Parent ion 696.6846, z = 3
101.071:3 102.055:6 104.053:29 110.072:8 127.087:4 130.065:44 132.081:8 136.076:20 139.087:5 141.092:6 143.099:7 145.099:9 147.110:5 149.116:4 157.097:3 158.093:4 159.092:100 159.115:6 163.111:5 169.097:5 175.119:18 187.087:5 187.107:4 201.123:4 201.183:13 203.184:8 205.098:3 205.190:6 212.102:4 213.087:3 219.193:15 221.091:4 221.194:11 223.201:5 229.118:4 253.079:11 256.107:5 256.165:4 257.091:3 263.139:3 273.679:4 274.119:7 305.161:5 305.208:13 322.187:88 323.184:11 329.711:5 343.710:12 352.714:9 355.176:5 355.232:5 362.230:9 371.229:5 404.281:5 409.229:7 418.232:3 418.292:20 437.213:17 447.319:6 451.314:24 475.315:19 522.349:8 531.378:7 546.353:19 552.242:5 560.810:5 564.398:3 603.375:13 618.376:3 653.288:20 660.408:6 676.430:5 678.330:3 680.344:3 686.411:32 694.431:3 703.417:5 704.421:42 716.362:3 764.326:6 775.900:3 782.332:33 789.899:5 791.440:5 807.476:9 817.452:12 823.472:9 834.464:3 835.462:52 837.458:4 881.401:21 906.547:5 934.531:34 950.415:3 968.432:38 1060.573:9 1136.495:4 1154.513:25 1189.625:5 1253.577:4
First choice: (itraq8)-GLAGTMVWSVETDDFR
Chance of being right: 99%
Chemical formula: C85[13C]7H142N23[15N]O29S | Monoisotopic mass: 2087.0300 Da | Precursor error: +0.9 ppm | Bond coverage: 15 of 15 | Measured neutral mass: 2087.032 Da
Fragment assignments: imm(W) (159.092), y2 (322.187), b6 (835.462), b5 (704.421), y8 (968.432), b7 (934.531), y6 (782.332), b5-H2O (686.411), imm(M) (104.053), y9 (1154.513), y7 (881.401), y5 (653.288), b3 (546.353), b2 (475.315), y1 (175.119), y3 (437.213), b4 (603.375), b6-H2O (817.452), b1 (362.230), int. WS (274.119), y6-H2O (764.326), imm(E) (102.055), a2 (447.319), int. SV-H2O (169.097), int. WS-H2O (256.107), y4 (552.242), b9-H2O (1189.625), y2-NH3 (305.161), a5 (676.430), int. VE-CO (201.123), int. SV (187.107), y9-H2O (1136.495), int. VE (229.118), y10 (1253.577), y1-NH3 (158.093), y8-H2O (950.415)

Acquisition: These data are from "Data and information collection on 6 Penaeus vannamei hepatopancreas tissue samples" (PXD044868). Sampled organism(s): Penaeus vannamei. Conditions of this sample: material: hepatopancreas; treatment: white spot syndrome virus infection; time: 12 h post infection. The sample was digested using trypsin. MS instrument: Q Exactive HF.